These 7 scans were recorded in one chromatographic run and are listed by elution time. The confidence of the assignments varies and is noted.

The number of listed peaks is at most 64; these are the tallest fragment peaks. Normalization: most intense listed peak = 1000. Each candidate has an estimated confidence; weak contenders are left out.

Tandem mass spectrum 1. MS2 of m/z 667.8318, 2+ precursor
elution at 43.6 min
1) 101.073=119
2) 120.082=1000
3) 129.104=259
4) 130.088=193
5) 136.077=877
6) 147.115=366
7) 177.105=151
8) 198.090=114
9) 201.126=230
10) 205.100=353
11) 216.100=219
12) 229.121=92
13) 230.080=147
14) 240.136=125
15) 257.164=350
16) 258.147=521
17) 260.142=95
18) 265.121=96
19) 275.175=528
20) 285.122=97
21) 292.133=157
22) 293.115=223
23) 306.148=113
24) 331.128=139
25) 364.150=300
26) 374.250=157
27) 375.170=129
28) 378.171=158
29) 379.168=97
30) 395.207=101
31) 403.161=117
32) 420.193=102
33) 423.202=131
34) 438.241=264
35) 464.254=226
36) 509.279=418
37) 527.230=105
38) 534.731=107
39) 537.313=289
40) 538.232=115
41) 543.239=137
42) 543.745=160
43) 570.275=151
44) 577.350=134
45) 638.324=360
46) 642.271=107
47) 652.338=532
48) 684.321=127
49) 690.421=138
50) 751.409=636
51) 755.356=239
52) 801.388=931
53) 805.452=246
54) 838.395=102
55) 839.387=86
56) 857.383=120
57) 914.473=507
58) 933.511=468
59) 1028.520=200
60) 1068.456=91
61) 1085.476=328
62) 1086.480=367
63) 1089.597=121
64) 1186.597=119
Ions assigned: 147.12 = y1 | 275.18 = y2 | 537.31 = y4 | 652.34 = y5 | 751.41 = y6 | 914.47 = y7 | 1028.52 = y8 | 1186.60 = y10 | 205.10 = b2 | 306.15 = b3 | 420.19 = b4 | 129.10 = y1-H2O | 130.09 = y1-NH3 | 257.16 = y2-H2O | 258.15 = y2-NH3 | 177.11 = a2 | 198.09 = int TN-H2O | 216.10 = int TN | 378.17 = int YVD | 379.17 = int TNY | 101.07 = imm. Q | 120.08 = imm. F | 136.08 = imm. Y
Shortlist:
1. FGTNYVDYVQK isolated at M+1 (0.99)
Neutral mass: 1333.649 Da (M+1 peak)

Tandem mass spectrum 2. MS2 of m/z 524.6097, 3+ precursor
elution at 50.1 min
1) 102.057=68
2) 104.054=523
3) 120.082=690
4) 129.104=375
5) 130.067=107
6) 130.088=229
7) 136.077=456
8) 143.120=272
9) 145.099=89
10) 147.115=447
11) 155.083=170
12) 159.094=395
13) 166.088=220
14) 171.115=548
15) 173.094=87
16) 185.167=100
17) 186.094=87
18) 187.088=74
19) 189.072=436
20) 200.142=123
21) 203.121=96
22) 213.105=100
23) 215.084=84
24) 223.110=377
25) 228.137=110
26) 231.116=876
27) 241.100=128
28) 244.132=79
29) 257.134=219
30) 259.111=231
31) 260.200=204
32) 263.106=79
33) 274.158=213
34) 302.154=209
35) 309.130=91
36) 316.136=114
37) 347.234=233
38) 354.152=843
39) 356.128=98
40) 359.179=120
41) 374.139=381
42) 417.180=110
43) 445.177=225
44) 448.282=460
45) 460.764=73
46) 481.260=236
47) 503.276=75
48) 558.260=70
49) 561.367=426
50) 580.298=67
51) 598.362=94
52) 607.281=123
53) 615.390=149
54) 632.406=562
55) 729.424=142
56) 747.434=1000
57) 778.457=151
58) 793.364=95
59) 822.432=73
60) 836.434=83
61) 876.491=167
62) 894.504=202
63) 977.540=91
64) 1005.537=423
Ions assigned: 147.12 = y1 | 260.20 = y2 | 615.39 = y5 | 778.46 = y6 | 244.13 = b2 | 166.09 = b3^2 | 607.28 = b5 | 793.36 = b6 | 129.10 = y1-H2O | 130.09 = y1-NH3 | 598.36 = y5-NH3 | 102.06 = imm. E | 120.08 = imm. F | 136.08 = imm. Y | 159.09 = imm. W
Shortlist:
1. KDSFEWYQQVIK isolated at M+1 (0.90)
Protein: Glycoside hydrolase family 1 protein (KIJ07_00780, A0ABS7V1M9); Position in protein: 467-478; Protein's organism: Leuconostoc gelidum; Neutral mass: 1570.807 Da (M+1 peak)

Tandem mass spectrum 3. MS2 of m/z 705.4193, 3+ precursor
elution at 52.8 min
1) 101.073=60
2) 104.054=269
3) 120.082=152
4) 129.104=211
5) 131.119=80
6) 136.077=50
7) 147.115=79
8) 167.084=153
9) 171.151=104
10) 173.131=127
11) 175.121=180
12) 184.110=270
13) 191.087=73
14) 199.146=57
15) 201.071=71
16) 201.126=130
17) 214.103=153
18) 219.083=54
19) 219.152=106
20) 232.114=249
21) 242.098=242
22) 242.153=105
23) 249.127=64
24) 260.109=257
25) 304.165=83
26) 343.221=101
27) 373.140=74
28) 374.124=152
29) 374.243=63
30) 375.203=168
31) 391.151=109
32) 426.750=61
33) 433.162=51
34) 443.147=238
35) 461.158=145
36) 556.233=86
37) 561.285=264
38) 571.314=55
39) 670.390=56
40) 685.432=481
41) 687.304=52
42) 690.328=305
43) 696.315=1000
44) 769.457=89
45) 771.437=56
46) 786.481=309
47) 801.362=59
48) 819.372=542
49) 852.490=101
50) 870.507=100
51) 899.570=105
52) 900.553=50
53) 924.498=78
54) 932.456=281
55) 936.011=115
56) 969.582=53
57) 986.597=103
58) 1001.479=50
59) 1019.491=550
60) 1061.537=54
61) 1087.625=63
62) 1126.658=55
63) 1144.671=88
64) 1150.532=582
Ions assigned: 147.12 = y1 | 374.24 = y3 | 685.43 = y6 | 343.22 = y6^2 | 786.48 = y7 | 899.57 = y8 | 986.60 = y9 | 1144.67 = y11 | 199.15 = b2 | 670.39 = b6 | 769.46 = b7 | 870.51 = b8 | 969.58 = b9 | 129.10 = y1-H2O | 1126.66 = y11-H2O | 852.49 = b8-H2O | 426.75 = b8-H2O^2 | 171.15 = a2
Shortlist:
1. VVKVDEVTVGTSLTPTLNLK isolated at M+1 (0.99)
Protein: IMP dehydrogenase (KII88_04460, A0AB35FYN1); Position in protein: 38-57; Protein's organism: Leuconostoc gelidum; Neutral mass: 2113.236 Da (M+1 peak)

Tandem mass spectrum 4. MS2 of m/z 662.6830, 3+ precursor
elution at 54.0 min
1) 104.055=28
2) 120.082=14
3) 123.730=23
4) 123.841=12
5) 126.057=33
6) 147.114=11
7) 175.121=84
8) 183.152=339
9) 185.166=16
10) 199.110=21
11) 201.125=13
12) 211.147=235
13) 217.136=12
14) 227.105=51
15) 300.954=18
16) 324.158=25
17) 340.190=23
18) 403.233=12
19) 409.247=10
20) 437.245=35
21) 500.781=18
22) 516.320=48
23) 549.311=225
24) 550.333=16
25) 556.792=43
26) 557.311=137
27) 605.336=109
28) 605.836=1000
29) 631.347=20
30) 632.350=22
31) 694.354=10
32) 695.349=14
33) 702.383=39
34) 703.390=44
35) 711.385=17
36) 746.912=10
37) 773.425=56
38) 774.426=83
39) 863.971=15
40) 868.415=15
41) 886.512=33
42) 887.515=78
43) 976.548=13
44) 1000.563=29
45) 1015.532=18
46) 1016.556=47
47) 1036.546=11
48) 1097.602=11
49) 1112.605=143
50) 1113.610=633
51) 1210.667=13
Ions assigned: 147.11 = y1 | 976.55 = y9 | 711.39 = y13^2 | 746.91 = y14^2 | 863.97 = y16^2 | 702.38 = y13-H2O^2 | 104.06 = imm. M | 120.08 = imm. F
Shortlist:
1. AGMSFANAFLGINHSLAHK (0.65)
Neutral mass: 1985.027 Da

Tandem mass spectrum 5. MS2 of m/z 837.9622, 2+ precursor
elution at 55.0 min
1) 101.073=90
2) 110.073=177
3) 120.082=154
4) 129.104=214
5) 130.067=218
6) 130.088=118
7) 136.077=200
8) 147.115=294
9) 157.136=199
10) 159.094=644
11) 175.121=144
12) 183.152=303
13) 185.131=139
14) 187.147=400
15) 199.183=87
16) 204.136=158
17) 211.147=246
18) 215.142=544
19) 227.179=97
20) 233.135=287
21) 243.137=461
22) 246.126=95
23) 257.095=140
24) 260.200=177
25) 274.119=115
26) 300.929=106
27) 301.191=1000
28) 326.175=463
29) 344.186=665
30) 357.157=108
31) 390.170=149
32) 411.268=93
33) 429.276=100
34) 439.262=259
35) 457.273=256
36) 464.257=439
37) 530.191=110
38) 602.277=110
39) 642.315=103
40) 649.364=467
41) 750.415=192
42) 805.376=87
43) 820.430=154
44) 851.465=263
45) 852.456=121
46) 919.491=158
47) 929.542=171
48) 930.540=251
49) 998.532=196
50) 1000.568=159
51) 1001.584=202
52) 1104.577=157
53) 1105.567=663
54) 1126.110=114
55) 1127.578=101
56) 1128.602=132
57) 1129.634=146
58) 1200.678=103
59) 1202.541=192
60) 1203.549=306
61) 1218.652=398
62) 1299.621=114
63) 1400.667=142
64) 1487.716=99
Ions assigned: 147.12 = y1 | 204.14 = y2 | 301.19 = y3 | 464.26 = y4 | 820.43 = y7 | 1105.57 = y10 | 1218.65 = y11 | 243.14 = b2 | 344.19 = b3 | 457.27 = b4 | 129.10 = y1-H2O | 130.09 = y1-NH3 | 326.18 = b3-H2O | 439.26 = b4-H2O | 215.14 = a2 | 429.28 = a4 | 199.18 = int LL-CO | 227.18 = int LL | 136.08 = imm. Y
Shortlist:
1. IETLLN[+0.9840]AVNEIYPGK (0.98)
Neutral mass: 1673.910 Da

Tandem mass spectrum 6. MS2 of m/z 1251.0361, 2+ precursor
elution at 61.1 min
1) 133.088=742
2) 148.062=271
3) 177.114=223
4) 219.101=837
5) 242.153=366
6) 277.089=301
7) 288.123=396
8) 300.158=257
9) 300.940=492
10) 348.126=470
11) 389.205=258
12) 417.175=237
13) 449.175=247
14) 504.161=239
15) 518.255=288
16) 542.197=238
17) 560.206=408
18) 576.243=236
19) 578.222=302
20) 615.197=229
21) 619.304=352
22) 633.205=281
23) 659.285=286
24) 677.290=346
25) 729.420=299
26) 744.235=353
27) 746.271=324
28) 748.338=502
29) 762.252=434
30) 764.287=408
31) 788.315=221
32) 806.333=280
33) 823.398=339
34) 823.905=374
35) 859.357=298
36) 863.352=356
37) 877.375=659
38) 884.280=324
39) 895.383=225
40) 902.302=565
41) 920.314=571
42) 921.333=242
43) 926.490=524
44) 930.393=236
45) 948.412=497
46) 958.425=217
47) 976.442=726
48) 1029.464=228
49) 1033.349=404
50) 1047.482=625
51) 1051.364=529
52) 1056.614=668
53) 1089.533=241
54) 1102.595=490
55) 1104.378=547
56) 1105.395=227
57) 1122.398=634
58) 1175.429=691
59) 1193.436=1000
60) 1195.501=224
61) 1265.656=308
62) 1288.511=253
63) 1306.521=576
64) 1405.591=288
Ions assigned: 148.06 = y1 | 219.10 = y2 | 389.21 = y4 | 518.26 = y5 | 619.30 = y6 | 748.34 = y7 | 895.38 = y8 | 504.16 = b5 | 633.21 = b6 | 762.25 = b7 | 920.31 = b9 | 1051.36 = b10 | 1122.40 = b11 | 1193.44 = b12 | 1306.52 = b13 | 1405.59 = b14 | 877.38 = y8-H2O | 948.41 = y9-H2O | 615.20 = b6-H2O | 744.24 = b7-H2O | 902.30 = b9-H2O | 1033.35 = b10-H2O | 1104.38 = b11-H2O | 1175.43 = b12-H2O | 1288.51 = b13-H2O | 242.15 = int GLA | 277.09 = int M[+15.9949]E | 288.12 = int ESA | 300.16 = int VEA | 348.13 = int EAM[+15.9949] | 449.18 = int AM[+15.9949]ET
Shortlist:
1. TDGDDEESAMAAIVEAM[+15.9949]ETEGLAE isolated at M+1 (0.99)
Protein: Phosphocarrier protein HPr (KII88_08930, A0AB35G1X1); Position in protein: 66-89; Protein's organism: Leuconostoc gelidum; Neutral mass: 2500.058 Da (M+1 peak)

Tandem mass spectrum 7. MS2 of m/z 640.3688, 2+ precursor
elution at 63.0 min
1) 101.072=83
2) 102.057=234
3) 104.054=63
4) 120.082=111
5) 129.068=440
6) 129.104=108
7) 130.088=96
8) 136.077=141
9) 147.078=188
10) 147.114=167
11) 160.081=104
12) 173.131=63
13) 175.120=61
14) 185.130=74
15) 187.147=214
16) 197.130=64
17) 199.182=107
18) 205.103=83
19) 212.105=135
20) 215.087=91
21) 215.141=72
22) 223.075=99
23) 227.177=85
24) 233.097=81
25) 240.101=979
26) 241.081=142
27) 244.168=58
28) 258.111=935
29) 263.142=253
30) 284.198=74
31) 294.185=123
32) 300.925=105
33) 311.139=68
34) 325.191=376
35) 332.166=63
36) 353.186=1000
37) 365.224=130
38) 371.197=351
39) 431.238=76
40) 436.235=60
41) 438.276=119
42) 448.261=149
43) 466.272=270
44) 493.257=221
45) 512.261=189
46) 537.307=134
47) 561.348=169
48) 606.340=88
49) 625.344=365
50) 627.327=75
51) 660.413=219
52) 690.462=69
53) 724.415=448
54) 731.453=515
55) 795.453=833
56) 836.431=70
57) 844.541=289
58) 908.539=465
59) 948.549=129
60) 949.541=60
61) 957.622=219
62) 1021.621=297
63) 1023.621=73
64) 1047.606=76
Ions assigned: 147.11 = y1 | 294.19 = y2 | 365.22 = y3 | 512.26 = y4 | 625.34 = y5 | 724.42 = y6 | 795.45 = y7 | 908.54 = y8 | 1021.62 = y9 | 258.11 = b2 | 371.20 = b3 | 129.10 = y1-H2O | 130.09 = y1-NH3 | 448.26 = y4-CH4SO | 561.35 = y5-CH4SO | 660.41 = y6-CH4SO | 731.45 = y7-CH4SO | 844.54 = y8-CH4SO | 957.62 = y9-CH4SO | 240.10 = b2-H2O | 241.08 = b2-NH3 | 353.19 = b3-H2O | 466.27 = b4-H2O | 537.31 = b5-H2O | 102.06 = a1 | 185.13 = int LA | 199.18 = int LL-CO | 227.18 = int LL | 284.20 = int LAV | 332.17 = int LM[+15.9949]A | 431.24 = int AVLM[+15.9949] | 101.07 = imm. Q | 104.05 = imm. M | 120.08 = imm. F
Shortlist:
1. EQLLAVLM[+15.9949]AFK isolated at M+1 (0.99)
Neutral mass: 1278.723 Da (M+1 peak)

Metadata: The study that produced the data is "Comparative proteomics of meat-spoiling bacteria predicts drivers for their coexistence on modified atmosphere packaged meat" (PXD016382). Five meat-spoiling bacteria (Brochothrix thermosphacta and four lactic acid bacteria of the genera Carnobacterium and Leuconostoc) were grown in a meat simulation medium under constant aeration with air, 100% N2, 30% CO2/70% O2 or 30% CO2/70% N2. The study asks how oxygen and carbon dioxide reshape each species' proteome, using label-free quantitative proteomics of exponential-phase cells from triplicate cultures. The sample: material: bacterial cells; medium: meat simulation medium; time: exponential growth phase. Proteins were proteolysed with trypsin. Mass spectrometer Q Exactive HF-X, fragmentation HCD.